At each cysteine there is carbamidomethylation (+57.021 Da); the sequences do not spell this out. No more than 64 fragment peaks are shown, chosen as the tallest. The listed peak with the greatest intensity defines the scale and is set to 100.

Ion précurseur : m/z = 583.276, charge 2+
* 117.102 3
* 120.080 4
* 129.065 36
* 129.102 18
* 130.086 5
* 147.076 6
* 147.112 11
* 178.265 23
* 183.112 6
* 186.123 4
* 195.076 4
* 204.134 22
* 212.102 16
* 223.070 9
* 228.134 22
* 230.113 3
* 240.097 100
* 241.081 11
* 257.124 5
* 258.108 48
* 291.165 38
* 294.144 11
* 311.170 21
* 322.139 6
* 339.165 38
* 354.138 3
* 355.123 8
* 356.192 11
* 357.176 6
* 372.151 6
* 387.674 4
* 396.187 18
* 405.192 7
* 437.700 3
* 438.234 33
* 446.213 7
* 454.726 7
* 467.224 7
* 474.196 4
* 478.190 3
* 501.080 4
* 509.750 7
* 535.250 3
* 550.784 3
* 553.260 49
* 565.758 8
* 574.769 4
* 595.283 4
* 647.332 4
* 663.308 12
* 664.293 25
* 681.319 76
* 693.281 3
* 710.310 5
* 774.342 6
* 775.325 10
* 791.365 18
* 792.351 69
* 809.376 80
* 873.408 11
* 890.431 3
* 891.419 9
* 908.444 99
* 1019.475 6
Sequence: EQVQQDFSGK 99%
Matched intensity: 81% | Backbone bonds with an ion: 8 of 9 | Source protein: Ankyrin 2 (ANK2, A0A2I3MZ30) | Position in protein: 3755-3764
Ion assignments:
240.10	b2-H2O
908.44	y8
809.38	y7
681.32	y6
792.35	y7-NH3
553.26	y5
258.11	b2
339.17	b3-H2O
291.17	y3
438.23	y4
664.29	y6-NH3
204.13	y2
228.13	internal QV
396.19	y7-H2O^2+
791.37	y7-H2O
129.10	y1-H2O
663.31	y6-H2O
147.11	y1
356.19	internal QVQ
241.08	b2-NH3
891.42	y8-NH3
509.75	y9-H2O^2+
446.21	y8-NH3^2+
467.22	b4-H2O
405.19	y7^2+
454.73	y8^2+
1019.48	y9-NH3
357.18	b3
372.15	internal QQD
257.12	internal QQ
710.31	b6-H2O
130.09	y1-NH3
120.08	F immonium
574.77	parent-NH3^2+
595.28	b5-H2O
186.12	y2-H2O
478.19	internal QDFS
890.43	y8-H2O
230.11	a2
535.25	y5-H2O

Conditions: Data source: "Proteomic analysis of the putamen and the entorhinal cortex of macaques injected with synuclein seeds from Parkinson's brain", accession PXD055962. Recorded for this sample: organism: Papio (baboon). The digestion used trypsin. MS instrument: Orbitrap Fusion Lumos | fragmentation: HCD.